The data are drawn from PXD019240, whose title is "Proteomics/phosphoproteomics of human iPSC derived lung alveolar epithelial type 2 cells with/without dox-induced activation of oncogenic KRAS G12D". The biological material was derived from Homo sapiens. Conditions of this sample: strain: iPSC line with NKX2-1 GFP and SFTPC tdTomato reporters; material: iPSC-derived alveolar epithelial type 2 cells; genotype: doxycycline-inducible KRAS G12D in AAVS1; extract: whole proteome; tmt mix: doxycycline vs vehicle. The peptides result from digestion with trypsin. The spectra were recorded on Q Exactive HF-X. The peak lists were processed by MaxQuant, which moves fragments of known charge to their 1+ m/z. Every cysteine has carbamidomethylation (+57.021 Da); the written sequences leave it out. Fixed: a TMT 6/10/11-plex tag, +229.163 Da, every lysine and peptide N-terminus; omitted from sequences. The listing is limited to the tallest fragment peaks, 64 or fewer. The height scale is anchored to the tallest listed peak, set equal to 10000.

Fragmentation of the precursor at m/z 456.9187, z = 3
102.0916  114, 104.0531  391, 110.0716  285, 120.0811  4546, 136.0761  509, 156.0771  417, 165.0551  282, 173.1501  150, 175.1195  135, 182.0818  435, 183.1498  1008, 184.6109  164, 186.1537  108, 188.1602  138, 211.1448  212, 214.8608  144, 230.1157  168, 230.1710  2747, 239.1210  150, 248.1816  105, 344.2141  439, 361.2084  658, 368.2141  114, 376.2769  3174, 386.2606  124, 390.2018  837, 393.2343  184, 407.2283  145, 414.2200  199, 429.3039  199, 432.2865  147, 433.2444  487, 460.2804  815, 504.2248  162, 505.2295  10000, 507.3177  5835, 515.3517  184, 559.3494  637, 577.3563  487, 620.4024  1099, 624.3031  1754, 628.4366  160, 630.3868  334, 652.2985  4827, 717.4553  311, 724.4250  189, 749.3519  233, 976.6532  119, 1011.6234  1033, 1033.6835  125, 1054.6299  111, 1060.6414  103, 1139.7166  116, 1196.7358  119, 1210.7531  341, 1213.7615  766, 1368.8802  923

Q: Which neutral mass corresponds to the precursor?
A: 1367.734 Da, calculated as (m/z − 1.00728) × 3.

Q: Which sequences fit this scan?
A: CDFPIMK
Probability: 99%

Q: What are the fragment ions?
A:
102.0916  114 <?>, 104.0531  391 <Imm-M>, 110.0716  285 <?>, 120.0811  4546 <Imm-F>, 136.0761  509 <?>, 156.0771  417 <?>, 165.0551  282 <?>, 173.1501  150 <?>, 175.1195  135 <?>, 182.0818  435 <?>, 183.1498  1008 <internal-PI-CO>, 184.6109  164 <?>, 186.1537  108 <?>, 188.1602  138 <?>, 211.1448  212 <internal-PI>, 214.8608  144 <?>, 230.1157  168 <?>, 230.1710  2747 <tag ion>, 239.1210  150 <?>, 248.1816  105 <?>, 344.2141  439 <?>, 361.2084  658 <?>, 368.2141  114 <?>, 376.2769  3174 <y_1>, 386.2606  124 <?>, 390.2018  837 <b_1>, 393.2343  184 <?>, 407.2283  145 <?>, 414.2200  199 <?>, 429.3039  199 <?>, 432.2865  147 <?>, 433.2444  487 <?>, 460.2804  815 <?>, 504.2248  162 <?>, 505.2295  10000 <b_2>, 507.3177  5835 <y_2>, 515.3517  184 <?>, 559.3494  637 <?>, 577.3563  487 <?>, 620.4024  1099 <y_3>, 624.3031  1754 <a_3>, 628.4366  160 <?>, 630.3868  334 <?>, 652.2985  4827 <b_3>, 717.4553  311 <y_4>, 724.4250  189 <?>, 749.3519  233 <b_4>, 976.6532  119 <?>, 1011.6234  1033 <?>, 1033.6835  125 <?>, 1054.6299  111 <?>, 1060.6414  103 <?>, 1139.7166  116 <?>, 1196.7358  119 <?>, 1210.7531  341 <?>, 1213.7615  766 <?>, 1368.8802  923 <?>